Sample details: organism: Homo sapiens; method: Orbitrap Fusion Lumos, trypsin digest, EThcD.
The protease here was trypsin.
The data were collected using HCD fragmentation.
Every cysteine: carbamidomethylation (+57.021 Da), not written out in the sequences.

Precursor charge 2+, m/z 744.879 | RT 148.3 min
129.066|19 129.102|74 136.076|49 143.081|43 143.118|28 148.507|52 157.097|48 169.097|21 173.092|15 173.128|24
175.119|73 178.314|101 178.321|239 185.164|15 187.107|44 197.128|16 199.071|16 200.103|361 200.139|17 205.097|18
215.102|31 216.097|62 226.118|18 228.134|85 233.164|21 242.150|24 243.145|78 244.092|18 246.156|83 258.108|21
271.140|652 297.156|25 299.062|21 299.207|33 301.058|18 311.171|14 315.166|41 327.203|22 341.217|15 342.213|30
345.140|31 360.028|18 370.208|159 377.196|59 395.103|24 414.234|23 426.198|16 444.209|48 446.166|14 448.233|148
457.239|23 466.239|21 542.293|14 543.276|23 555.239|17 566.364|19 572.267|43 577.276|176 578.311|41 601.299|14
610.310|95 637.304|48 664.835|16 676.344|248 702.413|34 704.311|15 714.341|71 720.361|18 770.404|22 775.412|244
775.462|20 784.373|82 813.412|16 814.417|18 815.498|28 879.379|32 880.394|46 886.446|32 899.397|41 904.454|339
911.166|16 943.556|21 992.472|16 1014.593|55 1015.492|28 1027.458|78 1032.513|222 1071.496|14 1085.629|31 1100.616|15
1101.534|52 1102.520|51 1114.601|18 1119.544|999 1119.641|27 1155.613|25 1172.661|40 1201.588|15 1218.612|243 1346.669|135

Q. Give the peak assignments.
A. y1 +R (175.119), y2 +A (246.156), y3 +M (377.196), y4 +A (448.233), y5 +E (577.276), y6 +V (676.344), y7 +V (775.412), y8 +E (904.454), y9 +Q (1032.513), y10 +S (1119.544), y11 +V (1218.612), y13 +GA (1346.669), b1 +[Carbamyl]-V (143.081), b2 +G (200.103), b3 +A (271.140), b4 +V (370.208), b5 +S (457.239), b7 +QE (714.341), b8 +V (813.412), y8-H2O (886.446), y9-NH3 (1015.492), y10-H2O (1101.534), y10-NH3 (1102.520), y11-NH3 (1201.588), y11-NH3^2 (601.299), y13-H2O^2 (664.835), a3 (243.145), a4 (342.213), internal GA (129.066), internal VS-H2O (169.097), internal VS (187.107), internal SQ (216.097), internal GAV (228.134), internal QE (258.108), internal VSQ-H2O (297.156), internal VSQ (315.166), internal SQE (345.140), internal VSQE (444.209)

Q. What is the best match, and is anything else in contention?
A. [Carbamyl]-VGAVSQEVVEAMAR
Match probability: 90%